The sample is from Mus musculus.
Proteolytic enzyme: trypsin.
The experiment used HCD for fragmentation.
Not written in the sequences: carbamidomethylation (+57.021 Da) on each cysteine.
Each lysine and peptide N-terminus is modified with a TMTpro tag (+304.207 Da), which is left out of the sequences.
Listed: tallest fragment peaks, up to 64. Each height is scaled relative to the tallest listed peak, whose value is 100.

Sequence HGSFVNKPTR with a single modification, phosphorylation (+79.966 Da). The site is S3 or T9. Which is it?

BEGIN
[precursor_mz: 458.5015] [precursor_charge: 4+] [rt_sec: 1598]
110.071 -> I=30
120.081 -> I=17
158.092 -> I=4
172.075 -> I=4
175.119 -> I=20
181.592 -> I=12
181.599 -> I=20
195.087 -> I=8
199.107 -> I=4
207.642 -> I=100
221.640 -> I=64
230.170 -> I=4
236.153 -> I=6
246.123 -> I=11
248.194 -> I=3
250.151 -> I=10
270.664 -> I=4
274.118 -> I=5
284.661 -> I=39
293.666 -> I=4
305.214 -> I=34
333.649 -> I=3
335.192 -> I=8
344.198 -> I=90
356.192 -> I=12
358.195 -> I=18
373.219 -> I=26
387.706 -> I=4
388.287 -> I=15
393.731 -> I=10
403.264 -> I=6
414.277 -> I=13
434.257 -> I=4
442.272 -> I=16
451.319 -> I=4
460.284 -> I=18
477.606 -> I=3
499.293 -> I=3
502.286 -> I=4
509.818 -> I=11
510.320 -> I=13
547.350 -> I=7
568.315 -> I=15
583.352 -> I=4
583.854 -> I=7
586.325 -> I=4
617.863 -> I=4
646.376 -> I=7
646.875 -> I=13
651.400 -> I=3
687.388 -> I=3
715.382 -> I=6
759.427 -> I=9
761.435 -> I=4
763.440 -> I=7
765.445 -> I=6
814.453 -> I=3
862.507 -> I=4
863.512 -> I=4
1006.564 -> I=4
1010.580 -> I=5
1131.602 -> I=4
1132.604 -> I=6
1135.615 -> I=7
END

Modification at S3 explains y3 at 373.219, y5^2 at 460.284 and y6^2 at 509.818; modification at T9 does not. HGS(+79.97)FVNKPTR, with S3 as the site.

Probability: 99%
Marked peaks: {"y1": 175.119, "y3": 373.219, "y4^2": 403.264, "y5^2": 460.284, "y6^2": 509.818, "y7^2": 583.352, "b1": 442.272, "b1^2": 221.640, "b2": 499.293, "b2^2": 250.151, "b3^2": 333.649, "y1-NH3": 158.092, "y3-NH3": 356.192, "y8-H3PO4^2": 617.863, "y9-H3PO4^2": 646.376, "b3-H3PO4": 568.315, "b3-H3PO4^2": 284.661, "b4-H3PO4": 715.382, "b4-H3PO4^2": 358.195, "b5-H3PO4": 814.453, "a1": 414.277, "int(PT)": 199.107, "int(NK)": 547.350, "imm H": 110.071, "imm F": 120.081, "whole tag": 305.214, "y6^2+i": 510.320}